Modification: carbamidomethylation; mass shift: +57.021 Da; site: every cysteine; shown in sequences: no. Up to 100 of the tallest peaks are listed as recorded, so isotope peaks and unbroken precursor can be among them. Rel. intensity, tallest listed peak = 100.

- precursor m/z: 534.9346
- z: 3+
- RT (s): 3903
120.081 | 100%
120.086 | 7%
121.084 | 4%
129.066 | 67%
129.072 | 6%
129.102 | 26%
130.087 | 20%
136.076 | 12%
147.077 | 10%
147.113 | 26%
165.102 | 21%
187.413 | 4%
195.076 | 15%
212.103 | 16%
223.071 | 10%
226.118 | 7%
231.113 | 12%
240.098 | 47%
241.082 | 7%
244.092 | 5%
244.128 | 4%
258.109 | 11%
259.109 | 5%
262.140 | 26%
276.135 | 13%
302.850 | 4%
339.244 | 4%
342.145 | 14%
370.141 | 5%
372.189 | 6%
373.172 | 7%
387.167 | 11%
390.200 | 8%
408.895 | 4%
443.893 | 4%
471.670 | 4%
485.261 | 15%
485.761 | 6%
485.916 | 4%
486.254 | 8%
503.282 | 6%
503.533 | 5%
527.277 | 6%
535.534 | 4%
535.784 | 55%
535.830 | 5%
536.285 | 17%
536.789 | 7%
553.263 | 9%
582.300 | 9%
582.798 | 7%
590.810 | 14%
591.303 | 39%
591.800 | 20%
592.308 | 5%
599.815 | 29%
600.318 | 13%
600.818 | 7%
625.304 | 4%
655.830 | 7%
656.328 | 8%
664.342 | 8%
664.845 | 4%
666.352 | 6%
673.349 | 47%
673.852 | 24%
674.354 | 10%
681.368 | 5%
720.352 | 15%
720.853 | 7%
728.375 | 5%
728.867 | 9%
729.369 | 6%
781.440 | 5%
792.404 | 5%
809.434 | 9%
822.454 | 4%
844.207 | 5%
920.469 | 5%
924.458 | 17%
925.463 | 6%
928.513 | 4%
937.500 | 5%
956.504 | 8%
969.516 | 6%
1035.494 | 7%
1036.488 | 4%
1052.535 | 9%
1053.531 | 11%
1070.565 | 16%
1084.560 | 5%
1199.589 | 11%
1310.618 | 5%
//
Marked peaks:
120.081	imm(F)
121.084	imm(F) isotope
129.102	y1-H2O
130.087	y1-NH3
136.076	imm(Y)
147.113	y1
240.098	b2-H2O
241.082	b2-NH3
244.092	QD internal
244.128	y2-H2O
258.109	b2
262.140	y2
276.135	QF internal
372.189	y3-H2O
373.172	y3-NH3
387.167	b3-H2O
390.200	y3
485.261	y7 2+
485.761	y7 2+ isotope
527.277	y8-NH3 2+
553.263	y4
590.810	y9-H2O 2+
591.303	y9-NH3 2+
591.800	y9-NH3 2+ isotope
599.815	y9 2+
600.318	y9 2+ isotope
600.818	y9 2+ 2nd isotope
664.342	y10-H2O 2+
664.845	y10-H2O 2+ isotope
666.352	y5
673.349	y10 2+
673.852	y10 2+ isotope
674.354	y10 2+ 2nd isotope
728.375	y11-H2O 2+
728.867	y11-NH3 2+
729.369	y11-NH3 2+ isotope
822.454	y6
969.516	y7
1053.531	y8-NH3
1070.565	y8
Likeliest peptide: EQFQTFRLYQDK (prob. 0.99)
Modified residues: none
Elemental formula: C73H107N19O22
Calculated monoisotopic mass: 1601.7838 Da
Precursor error: -1.1 ppm
Bond coverage: 10 of 11
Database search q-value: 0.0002
Protein match: Sin3 histone deacetylase corepressor complex component SDS3 isoform X1 (LOC113508796, A0A7E5X3A2)
Location: 75-86
Observed mass: 1601.782 Da

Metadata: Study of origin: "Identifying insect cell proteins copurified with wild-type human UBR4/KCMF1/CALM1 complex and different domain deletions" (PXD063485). Organism: Trichoplusia ni. Recorded for this sample: strain: High Five cells; material: purified recombinant human UBR4/KCMF1/CALM1 complex with copurified insect proteins; extract: HisTrap affinity and size-exclusion purification. The peptides come from proteins digested with trypsin. Precursors were fragmented using HCD; instrument: Orbitrap Exploris 480.